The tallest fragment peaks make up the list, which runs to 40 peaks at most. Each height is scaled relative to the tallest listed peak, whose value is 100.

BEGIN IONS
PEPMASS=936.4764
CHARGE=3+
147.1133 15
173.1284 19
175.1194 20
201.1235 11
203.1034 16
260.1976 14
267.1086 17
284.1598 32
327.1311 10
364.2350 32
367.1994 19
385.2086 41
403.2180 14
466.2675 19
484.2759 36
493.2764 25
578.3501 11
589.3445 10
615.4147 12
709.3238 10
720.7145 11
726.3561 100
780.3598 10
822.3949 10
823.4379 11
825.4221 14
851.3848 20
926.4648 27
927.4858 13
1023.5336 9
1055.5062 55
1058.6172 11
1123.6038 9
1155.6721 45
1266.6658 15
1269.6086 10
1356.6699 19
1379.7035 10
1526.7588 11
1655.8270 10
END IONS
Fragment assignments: 175.12 = y1 +R, 726.36 = y5, 825.42 = y6 +V, 926.46 = y7 +T, 1055.51 = y8 +E, 1356.67 = y11 +STI, 1526.76 = y13 +AV, 1655.83 = y14 +E, 203.10 = b2 +TT, 403.22 = b4 +VT, 709.32 = y5-NH3, 284.16 = b3-H2O, 385.21 = b4-H2O, 484.28 = b5-H2O, 173.13 = TV-CO internal, 201.12 = TV internal, 327.13 = PND internal
Sequence: TTVTVPNDGGPIEAVSTIETVPYW[+3.9949]TR
Confidence: 0.35
Competing matches: none found
Precursor neutral mass: 2806.407 Da

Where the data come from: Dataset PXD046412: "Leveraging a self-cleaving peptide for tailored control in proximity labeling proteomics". In terms of species, the sample is from Homo sapiens. Sample conditions: material: cells; extract: streptavidin pull-down of biotinylated proteins. Enzymatic digestion was performed using trypsin. Run on Q Exactive HF. Peaks come from MaxQuant's processed lists, in which most multiply charged fragments are given as 1+.